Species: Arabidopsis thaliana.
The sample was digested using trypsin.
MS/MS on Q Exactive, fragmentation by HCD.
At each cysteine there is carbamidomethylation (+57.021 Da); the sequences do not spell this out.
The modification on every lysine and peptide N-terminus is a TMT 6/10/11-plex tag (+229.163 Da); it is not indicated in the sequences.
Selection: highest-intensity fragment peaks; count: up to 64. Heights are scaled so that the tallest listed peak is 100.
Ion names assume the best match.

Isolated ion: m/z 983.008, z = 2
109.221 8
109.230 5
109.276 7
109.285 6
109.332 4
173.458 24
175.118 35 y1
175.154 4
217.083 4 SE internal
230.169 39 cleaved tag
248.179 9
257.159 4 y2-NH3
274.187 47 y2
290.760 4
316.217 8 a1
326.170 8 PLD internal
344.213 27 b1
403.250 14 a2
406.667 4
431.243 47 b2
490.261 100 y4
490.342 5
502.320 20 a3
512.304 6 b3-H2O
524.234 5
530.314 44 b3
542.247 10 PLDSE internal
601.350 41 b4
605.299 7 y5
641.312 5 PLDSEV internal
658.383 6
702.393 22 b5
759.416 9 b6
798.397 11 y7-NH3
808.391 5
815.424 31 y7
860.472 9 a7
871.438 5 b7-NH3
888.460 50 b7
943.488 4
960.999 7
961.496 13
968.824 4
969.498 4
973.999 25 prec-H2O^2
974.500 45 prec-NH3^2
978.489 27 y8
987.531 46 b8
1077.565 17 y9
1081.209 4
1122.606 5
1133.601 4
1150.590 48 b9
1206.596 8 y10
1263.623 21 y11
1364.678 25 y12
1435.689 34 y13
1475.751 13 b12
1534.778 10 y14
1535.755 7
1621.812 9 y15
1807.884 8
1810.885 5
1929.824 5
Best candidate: NSVATGEVYPLDSEVR - very high
Modified residues: only the fixed ones | Explained intensity: 85% | Observed mass: 1964.001 Da | Order not fixed by the main ion series: P10-L11, S13-E14